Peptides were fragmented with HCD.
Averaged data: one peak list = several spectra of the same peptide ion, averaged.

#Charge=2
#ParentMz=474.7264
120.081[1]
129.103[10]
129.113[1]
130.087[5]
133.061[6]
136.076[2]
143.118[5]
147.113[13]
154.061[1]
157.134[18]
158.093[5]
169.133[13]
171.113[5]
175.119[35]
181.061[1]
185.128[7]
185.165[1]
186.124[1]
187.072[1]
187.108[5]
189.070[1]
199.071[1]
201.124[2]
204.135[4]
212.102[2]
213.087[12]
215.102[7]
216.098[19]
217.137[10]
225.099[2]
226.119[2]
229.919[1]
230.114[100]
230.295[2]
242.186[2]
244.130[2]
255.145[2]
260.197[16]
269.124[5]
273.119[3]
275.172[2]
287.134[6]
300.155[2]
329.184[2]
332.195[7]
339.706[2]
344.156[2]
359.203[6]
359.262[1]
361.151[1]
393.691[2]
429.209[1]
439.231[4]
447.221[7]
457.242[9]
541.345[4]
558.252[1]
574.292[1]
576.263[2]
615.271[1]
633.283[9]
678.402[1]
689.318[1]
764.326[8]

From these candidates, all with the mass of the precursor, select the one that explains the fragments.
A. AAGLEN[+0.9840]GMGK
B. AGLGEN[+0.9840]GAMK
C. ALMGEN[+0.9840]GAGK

C, which is ALMGEN[+0.9840]GAGK. Matched b and y ions stand at 2 for A, 1 for B and 9 for C.

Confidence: 99%
Labelled peaks: y1 147.113, y2 204.135, y3 275.172, y4 332.195, y5 447.221, y6 576.263, y7 633.283, y8 764.326, b2 185.128, y1-H2O 129.103, y1-NH3 130.087, y2-H2O 186.124, y2-NH3 187.108, y6-H2O 558.252, y7-H2O 615.271, a2 157.134